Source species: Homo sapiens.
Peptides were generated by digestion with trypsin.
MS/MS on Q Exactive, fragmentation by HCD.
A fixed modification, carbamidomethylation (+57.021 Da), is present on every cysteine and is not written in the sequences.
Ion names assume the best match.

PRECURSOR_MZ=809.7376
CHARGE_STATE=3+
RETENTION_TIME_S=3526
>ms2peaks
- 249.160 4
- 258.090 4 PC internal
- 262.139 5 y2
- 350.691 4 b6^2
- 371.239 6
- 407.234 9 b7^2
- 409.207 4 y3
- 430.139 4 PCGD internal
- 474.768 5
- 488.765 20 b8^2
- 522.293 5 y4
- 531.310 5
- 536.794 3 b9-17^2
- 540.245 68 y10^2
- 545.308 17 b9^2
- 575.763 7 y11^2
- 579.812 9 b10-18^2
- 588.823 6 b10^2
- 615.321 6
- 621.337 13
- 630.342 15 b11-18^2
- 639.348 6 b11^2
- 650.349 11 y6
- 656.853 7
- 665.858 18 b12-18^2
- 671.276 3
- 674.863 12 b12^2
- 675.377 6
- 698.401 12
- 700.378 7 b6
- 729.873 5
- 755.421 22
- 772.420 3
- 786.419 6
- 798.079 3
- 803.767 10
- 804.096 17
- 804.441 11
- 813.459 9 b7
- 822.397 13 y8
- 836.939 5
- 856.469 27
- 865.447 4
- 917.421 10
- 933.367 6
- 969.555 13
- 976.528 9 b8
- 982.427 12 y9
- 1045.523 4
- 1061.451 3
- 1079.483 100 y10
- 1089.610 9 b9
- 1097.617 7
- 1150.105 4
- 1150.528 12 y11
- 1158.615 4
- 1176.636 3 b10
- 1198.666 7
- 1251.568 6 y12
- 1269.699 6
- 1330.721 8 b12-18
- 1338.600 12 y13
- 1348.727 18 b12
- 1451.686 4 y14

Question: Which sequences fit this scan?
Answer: KTVSFHLYISTAPCGDGALFDK (firm, 99%)
Likely also present: KGDSSAEELKLATQLTGPVMPVR (3+, m/z 809.77): y3 371.239, y6 698.401, y7 755.421, y8 856.469, b9 917.421, y9 969.555, y10 1097.617, y11 1198.666, y12 1269.699